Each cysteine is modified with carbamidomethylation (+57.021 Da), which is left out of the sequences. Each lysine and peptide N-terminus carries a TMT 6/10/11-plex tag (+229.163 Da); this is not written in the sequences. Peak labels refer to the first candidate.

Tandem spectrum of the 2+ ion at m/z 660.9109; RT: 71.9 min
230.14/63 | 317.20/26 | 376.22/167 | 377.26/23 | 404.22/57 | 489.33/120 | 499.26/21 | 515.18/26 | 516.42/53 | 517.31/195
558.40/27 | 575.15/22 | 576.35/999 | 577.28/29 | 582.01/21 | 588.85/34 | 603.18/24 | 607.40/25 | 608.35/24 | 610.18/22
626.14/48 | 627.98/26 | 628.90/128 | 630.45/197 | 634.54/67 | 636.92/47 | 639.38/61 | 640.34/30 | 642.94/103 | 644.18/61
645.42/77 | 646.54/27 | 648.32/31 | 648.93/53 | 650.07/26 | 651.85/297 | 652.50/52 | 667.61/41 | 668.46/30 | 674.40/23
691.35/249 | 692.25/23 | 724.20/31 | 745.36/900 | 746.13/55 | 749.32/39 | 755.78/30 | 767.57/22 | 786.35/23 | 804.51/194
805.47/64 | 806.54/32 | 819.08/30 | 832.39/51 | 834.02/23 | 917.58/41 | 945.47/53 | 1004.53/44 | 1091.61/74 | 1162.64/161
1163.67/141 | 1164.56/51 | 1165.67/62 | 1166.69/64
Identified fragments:
m/z 376.22: y1
m/z 576.35: y3
m/z 691.35: y4
m/z 804.51: y5
m/z 517.31: b3
m/z 630.45: b4
m/z 745.36: b5
m/z 832.39: b6
m/z 945.47: b7
m/z 558.40: y3-18
m/z 674.40: y4-17
m/z 499.26: b3-18
m/z 489.33: y2 or a3
m/z 651.85: p-18^2
m/z 377.26: y1 13C
m/z 577.28: y3 13C
m/z 692.25: y4 13C
m/z 805.47: y5 13C
Top hit: ISSIDSIK
ID confidence: possible, 45%
Lower-ranked matches: ISISDSIK [unlikely, 30%]

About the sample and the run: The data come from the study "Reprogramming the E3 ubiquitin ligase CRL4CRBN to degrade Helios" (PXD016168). Taxonomy: Homo sapiens. Conditions of this sample: run type: fraction series; strain: Jurkat; material: cells; health: T-cell acute lymphoblastic leukemia cell line; time: 4 hours; tmt channels: vehicle (DMSO) x3, ALV1 1 µM, ALV2 1 µM; fraction: 5. Proteins were digested with trypsin. The measurements used Orbitrap Fusion Lumos as the mass spectrometer and CID for fragmentation. MS2 resolution: low (0.5 m/z tolerance).